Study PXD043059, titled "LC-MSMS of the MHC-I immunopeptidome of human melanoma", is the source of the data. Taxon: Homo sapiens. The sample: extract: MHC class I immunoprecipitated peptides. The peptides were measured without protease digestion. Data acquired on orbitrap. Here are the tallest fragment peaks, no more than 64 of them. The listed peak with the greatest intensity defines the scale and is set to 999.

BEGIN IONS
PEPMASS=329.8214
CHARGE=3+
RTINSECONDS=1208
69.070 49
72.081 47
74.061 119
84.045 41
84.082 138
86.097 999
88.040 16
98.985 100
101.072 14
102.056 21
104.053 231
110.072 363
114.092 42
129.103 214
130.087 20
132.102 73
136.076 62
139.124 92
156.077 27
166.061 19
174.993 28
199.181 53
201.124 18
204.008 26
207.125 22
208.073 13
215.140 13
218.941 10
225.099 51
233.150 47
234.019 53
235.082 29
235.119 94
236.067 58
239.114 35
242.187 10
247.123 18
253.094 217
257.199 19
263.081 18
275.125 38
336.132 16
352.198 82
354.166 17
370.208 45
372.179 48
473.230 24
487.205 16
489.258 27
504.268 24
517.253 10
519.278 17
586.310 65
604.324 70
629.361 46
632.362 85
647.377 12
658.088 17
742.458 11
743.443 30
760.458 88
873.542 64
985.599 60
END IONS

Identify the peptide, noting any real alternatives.
MDHPHHTL (0.98)

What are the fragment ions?
132.102 y1; 233.150 y2; 370.208 y3; 604.324 y5; 114.092 y1-H2O; 215.140 y2-H2O; 352.198 y3-H2O; 489.258 y4-H2O; 586.310 y5-H2O; 207.125 internal HP-CO; 225.099 internal DH-CO; 235.119 internal HP; 239.114 internal HT; 253.094 internal DH; 275.125 internal HH; 372.179 internal HPH; 487.205 internal DHPH; 74.061 T immonium; 86.097 L/I immonium; 88.040 D immonium; 104.053 M immonium; 110.072 H immonium

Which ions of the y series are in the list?
y1, y2, y3 and y5.

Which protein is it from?
Serine-protein kinase ATM (ATM, Q13315), residues 2550 to 2557.